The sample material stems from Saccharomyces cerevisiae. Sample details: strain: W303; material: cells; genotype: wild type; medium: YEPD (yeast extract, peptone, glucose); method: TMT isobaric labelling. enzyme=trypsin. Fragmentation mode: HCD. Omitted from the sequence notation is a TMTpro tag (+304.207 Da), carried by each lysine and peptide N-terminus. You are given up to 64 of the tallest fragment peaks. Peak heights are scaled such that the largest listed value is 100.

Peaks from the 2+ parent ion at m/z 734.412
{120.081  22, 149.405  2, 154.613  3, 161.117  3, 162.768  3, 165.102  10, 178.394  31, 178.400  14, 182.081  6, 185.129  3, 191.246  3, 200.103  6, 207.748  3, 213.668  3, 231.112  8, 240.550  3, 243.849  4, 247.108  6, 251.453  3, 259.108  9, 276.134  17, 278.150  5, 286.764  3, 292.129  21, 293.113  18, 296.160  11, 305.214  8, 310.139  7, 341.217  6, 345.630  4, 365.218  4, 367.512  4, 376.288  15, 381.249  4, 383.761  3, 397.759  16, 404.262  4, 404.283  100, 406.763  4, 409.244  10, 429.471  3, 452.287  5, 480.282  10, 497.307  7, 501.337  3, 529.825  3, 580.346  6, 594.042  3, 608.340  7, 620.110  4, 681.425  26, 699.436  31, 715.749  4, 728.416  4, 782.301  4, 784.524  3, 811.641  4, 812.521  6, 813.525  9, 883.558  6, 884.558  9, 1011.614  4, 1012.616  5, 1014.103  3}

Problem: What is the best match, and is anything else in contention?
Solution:
* VPPTIAQFQY [very high, 99%]

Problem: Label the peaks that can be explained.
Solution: 120.081: imm(F); 182.081: y1; 185.129: internal IA; 200.103: internal AQ; 276.134: internal QF; 278.150: internal PPT-H2O; 292.129: y2-H2O; 293.113: y2-NH3; 296.160: internal PPT; 305.214: whole tag; 310.139: y2; 376.288: a1; 404.283: b1; 409.244: internal PPTI; 480.282: internal PPTIA; 501.337: b2; 608.340: internal PPTIAQ; 681.425: b4-H2O; 699.436: b4; 784.524: a5; 812.521: b5; 883.558: b6; 1011.614: b7

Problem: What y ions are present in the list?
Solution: y1 and y2.

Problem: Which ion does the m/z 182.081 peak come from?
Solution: The peak at m/z 182.081 belongs to y1, i.e. the last residue (Y), charge 1+.

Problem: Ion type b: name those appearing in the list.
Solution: b1, b2, b4, b5, b6 and b7.

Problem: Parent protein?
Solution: Large ribosomal subunit protein eL8A (RPL8A, P17076), residues 71 to 80 (shared; other genes: 1).